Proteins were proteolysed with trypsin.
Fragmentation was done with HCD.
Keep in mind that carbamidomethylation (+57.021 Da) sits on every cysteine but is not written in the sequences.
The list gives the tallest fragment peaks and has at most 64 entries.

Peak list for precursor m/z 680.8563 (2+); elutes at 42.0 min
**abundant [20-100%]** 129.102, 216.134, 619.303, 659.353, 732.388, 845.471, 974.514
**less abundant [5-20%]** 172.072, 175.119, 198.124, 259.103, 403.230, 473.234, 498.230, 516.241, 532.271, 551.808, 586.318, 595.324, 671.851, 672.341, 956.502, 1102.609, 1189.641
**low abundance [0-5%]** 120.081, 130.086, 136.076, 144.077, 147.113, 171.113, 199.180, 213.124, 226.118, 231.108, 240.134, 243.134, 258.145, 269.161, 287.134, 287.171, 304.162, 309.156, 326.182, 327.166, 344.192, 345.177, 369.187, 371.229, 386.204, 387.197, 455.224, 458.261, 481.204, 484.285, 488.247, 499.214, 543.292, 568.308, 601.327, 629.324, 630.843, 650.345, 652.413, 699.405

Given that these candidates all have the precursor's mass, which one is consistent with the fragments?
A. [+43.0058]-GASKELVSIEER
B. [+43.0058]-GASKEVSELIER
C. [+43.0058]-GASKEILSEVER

C fits best. Matched b and y ions by option: 15 for A, 13 for B and 18 for C.

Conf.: 0.99
Explained peaks: 144.077: a(2)+, 172.072: b(2)+, 175.119: y(1)+, 198.124: internal SK-H2O, 216.134: internal SK, 231.108: a(3)+, 240.134: internal KE-H2O, 243.134: internal EI, 258.145: internal KE, 259.103: b(3)+, 269.161: internal ASK-H2O, 287.134: y(2)-NH3+, 287.171: internal ASK, 304.162: y(2)+, 327.166: internal SKE-H2O, 345.177: internal SKE, 369.187: b(4)-H2O+, 371.229: internal KEI, 386.204: y(3)-NH3+, 387.197: b(4)+, 403.230: y(3)+, 458.261: internal SKEI, 488.247: a(5)+, 498.230: b(5)-H2O+, 499.214: b(5)-NH3+, 516.241: b(5)+, 532.271: y(4)+, 543.292: y(9)-NH3++, 551.808: y(9)++, 586.318: y(10)-H2O++, 595.324: y(10)++, 601.327: a(6)+, 619.303: y(5)+, 629.324: b(6)+, 630.843: y(11)++, 671.851: precursor-H2O++, 672.341: precursor-NH3++, 732.388: y(6)+, 845.471: y(7)+, 956.502: y(8)-H2O+, 974.514: y(8)+, 1102.609: y(9)+, 1189.641: y(10)+